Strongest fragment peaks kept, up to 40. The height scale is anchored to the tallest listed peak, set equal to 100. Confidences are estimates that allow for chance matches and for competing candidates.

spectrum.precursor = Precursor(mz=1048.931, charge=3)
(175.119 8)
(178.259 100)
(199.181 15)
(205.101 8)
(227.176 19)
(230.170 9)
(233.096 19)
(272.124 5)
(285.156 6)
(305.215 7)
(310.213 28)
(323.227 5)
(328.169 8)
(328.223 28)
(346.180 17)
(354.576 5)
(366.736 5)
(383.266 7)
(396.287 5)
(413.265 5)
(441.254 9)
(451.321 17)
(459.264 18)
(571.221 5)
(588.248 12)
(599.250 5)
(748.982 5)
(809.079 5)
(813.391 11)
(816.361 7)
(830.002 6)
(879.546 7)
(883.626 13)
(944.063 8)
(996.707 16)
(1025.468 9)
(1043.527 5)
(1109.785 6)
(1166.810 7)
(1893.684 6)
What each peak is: 199.181 a2, 205.101 int(TM-CO), 227.176 b2, 233.096 int(TM), 272.124 int(PSS), 285.156 int(NAV), 305.215 cleaved tag, 310.213 b3-H2O, 328.169 int(ITM-H2O), 328.223 b3, 346.180 int(ITM), 441.254 b4-H2O, 451.321 y1, 459.264 b4, 588.248 int(PSSMNA), 830.002 y10++, 879.546 y11++, 883.626 y2, 944.063 y12++, 996.707 y3, 1109.785 y4, 1166.810 y5
Suggested sequence: IITMLPSSMNAVEVYSGANGILK(+304.21)K(+304.21) 90%
Molecular formula: C128[13C]14H240N30[15N]4O40S2
Calculated mass: 3143.7584 Da
Matched intensity: 57%
Protein's organism: Mus musculus
Order not shown by the fragments: L5-V12, Y15-N19

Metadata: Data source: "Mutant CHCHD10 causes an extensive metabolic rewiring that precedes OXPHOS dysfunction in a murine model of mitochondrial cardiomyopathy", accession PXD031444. Taxonomy: Mus musculus. Recorded for this sample: material: heart. Proteolytic enzyme: trypsin. MS2 spectra: HCD, acquired on Orbitrap Fusion Lumos.